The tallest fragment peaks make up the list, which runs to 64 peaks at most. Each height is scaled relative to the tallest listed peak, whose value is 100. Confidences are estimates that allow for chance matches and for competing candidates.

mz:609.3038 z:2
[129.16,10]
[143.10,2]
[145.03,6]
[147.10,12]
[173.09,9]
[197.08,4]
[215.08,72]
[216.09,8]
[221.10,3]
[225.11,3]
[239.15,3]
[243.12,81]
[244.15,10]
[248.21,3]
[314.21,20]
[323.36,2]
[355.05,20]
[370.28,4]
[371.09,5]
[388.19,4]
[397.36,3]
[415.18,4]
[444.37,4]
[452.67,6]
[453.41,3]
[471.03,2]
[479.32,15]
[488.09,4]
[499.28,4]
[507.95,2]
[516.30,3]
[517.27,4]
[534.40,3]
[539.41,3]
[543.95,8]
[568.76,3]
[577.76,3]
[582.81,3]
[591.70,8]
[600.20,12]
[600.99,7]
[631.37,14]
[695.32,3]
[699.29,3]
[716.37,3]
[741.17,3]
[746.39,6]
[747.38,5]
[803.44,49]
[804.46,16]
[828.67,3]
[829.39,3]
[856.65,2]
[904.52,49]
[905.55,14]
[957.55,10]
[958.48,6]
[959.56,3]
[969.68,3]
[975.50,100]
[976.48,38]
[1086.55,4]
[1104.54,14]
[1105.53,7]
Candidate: LEATGDNEQIK (confident, 99%)
PTMs: none
Monoisotopic mass: 1216.5935 Da
Precursor error: -0.4 ppm
Matched intensity: 77%
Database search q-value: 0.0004
Protein: Type IV pilus assembly protein PilO (Ccel_2406, B8I5K0)
Residues: 198-208
Peak identities:
129.16: y1-H2O
147.10: y1
215.08: a2
225.11: b2-H2O
243.12: b2
314.21: b3
370.28: y3-H2O
388.19: y3
397.36: b4-H2O
415.18: b4
479.32: y9-H2O++
499.28: y4-H2O
517.27: y4
543.95: y10-H2O++
600.20: precursor-H2O++
631.37: y5
746.39: y6
803.44: y7
804.46: y7 M+1
904.52: y8
905.55: y8 M+1
957.55: y9-H2O
975.50: y9
976.48: y9 M+1
1086.55: y10-H2O
1104.54: y10
1105.53: y10 M+1

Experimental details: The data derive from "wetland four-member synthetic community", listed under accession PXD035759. Protease: trypsin. The peptide ions were fragmented by HCD; the mass spectrometer was LTQ Orbitrap Elite. Fragments were measured at unit resolution, so match them within 0.5 m/z.